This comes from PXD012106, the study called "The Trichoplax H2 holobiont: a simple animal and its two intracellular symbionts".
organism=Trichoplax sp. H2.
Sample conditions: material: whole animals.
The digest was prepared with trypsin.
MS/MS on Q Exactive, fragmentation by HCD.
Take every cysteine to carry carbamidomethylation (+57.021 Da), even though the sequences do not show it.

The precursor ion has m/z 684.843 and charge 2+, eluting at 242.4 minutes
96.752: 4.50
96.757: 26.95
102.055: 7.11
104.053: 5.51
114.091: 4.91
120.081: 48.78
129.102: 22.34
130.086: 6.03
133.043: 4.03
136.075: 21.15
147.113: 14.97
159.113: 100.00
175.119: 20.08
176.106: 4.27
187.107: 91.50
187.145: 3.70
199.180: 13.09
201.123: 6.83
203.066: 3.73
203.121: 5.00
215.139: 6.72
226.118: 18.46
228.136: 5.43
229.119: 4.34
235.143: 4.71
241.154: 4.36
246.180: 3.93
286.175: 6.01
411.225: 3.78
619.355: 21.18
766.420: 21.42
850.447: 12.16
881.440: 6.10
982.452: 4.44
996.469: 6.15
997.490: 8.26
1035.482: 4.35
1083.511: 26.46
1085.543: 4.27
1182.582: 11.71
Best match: SVVSDDFPFTVR, 99%
PTMs: none
Formula: C62H93N15O20
Explained intensity: 62%
Backbone bonds with an ion: 7 of 11
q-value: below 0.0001
Observed mass: 1367.671 Da
Residues whose order the peaks leave open: S1-V2, P8-V11
Matched peaks: {"175.119": "y1", "619.355": "y5", "766.420": "y6", "881.440": "y7", "996.469": "y8", "1083.511": "y9", "1182.582": "y10", "187.107": "b2", "286.175": "b3", "159.113": "a2", "201.123": "internal-TV", "203.066": "internal-SD", "120.081": "F immonium"}